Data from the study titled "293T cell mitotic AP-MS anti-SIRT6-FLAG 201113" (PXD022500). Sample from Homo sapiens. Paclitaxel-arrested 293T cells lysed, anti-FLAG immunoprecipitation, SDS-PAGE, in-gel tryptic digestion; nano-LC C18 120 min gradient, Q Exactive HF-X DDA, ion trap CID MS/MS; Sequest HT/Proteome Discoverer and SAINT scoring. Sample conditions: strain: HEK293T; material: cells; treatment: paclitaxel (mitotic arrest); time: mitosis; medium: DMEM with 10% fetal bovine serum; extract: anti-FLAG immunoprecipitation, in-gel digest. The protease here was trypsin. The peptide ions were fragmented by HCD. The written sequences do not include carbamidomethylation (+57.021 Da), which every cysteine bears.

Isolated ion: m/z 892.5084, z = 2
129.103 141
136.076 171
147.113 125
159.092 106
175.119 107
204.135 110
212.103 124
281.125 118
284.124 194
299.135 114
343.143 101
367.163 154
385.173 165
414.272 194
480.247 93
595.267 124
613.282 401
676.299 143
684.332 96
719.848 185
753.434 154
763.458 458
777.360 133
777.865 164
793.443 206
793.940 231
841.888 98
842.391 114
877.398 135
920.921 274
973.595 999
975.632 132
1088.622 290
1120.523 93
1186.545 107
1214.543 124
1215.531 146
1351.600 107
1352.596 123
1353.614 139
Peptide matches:
* VVPGETIDPIPHQLLR	0.90
PTMs: none; Chemical formula: C81H134N22O23; Mass error: +1.7 ppm; Explained intensity: 42%; Source protein: DNA helicase MCM8 (MCM8, Q9UJA3); Residues: 652-667; Organism: Homo sapiens; Stretches of unproven order: P3-I7, P9-I10, P11-L15
Fragment matches:
175.119 → y1 +R
763.458 → y6
973.595 → y8 +PI
1088.622 → y9 +D
793.443 → y14 2+
284.124 → int PGE
385.173 → int PGET
613.282 → int PGETID
793.940 → y14 2+ iso1